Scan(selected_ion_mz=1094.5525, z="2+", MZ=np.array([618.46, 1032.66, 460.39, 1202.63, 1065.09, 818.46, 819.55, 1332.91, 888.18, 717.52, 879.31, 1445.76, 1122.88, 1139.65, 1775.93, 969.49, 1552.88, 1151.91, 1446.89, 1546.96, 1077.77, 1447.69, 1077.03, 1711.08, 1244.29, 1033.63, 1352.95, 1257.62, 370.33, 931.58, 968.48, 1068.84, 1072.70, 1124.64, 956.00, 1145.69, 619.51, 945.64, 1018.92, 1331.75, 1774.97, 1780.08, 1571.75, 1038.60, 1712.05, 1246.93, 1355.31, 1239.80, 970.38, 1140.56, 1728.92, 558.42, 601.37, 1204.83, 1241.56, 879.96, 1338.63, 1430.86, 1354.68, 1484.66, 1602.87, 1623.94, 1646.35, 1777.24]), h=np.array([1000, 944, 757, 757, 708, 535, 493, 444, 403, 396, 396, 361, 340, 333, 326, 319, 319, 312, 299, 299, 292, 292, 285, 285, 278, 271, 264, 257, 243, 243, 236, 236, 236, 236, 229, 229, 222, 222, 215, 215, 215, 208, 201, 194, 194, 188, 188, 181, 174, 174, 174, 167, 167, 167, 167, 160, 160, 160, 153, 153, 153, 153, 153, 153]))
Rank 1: EGINPMTNEGITLTVSAPSTR
Estimated probability: 0.99
Bonds covered: 12 of 20
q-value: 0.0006
Observed mass: 2187.090 Da
Order taken from the database: E1-N4, P5-M6, S16-A17, P18-R21
Explained peaks: 460.39 y4; 601.37 y6-NH3; 618.46 y6; 619.51 y6 isotope; 717.52 y7; 818.46 y8; 888.18 y17++; 931.58 y9; 968.48 b9-H2O; 969.49 b9-NH3; 970.38 b9-NH3 isotope; 1032.66 y10; 1033.63 y10 isotope; 1139.65 b11-NH3; 1140.56 b11-NH3 isotope; 1145.69 y11; 1202.63 y12; 1257.62 b12; 1331.75 y13; 1445.76 y14; 1446.89 y14 isotope; 1546.96 y15; 1552.88 b15-H2O; 1728.92 b17; 1774.97 y17

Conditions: The study covers Bathymodiolus thermophilus and Bathymodiolus azoricus. The sample: material: gill tissue. The proteins had been digested by trypsin. Low-resolution MS/MS; allow 0.5 m/z on fragment masses.